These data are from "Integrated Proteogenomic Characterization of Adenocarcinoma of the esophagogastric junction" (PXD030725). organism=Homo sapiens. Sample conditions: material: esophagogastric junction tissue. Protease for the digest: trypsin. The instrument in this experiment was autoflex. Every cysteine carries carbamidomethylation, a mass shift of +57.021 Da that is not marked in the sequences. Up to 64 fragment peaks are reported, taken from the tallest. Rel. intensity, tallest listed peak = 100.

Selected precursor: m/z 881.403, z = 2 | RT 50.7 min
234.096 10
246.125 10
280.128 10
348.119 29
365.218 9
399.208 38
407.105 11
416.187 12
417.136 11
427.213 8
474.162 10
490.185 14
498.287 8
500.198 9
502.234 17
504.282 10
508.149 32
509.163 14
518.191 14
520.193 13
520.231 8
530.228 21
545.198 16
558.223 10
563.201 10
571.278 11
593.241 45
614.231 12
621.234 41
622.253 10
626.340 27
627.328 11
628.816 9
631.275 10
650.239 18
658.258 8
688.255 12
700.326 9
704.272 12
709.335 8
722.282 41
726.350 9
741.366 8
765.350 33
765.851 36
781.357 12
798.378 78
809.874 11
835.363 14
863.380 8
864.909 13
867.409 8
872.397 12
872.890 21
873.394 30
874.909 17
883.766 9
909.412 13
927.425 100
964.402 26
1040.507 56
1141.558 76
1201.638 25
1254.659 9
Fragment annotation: 348.12 = b(3), 399.21 = y(3), 407.11 = int(MDC), 508.15 = b(4), 571.28 = y(10)++, 593.24 = a(5), 621.23 = b(5), 626.34 = y(5), 704.27 = b(6)-H2O, 722.28 = b(6), 741.37 = y(6), 765.35 = y(13)++, 765.85 = y(13)++ M+1, 781.36 = y(7)-NH3, 798.38 = y(7), 835.36 = b(7), 872.40 = precursor-H2O++, 872.89 = precursor-NH3++, 873.39 = precursor-NH3++ M+1, 909.41 = y(8)-H2O, 927.43 = y(8), 964.40 = b(8), 1040.51 = y(9), 1141.56 = y(10), 1254.66 = y(11)
Top candidate: TMDCITLEGDQVSHR (0.99)
Modifications: only the fixed ones; Monoisotopic mass: 1760.7822 Da; Source protein: Structural maintenance of chromosomes protein 3 (SMC3, Q9UQE7); Residues the ladder does not order: T1-M2, Q11-V12, S13-R15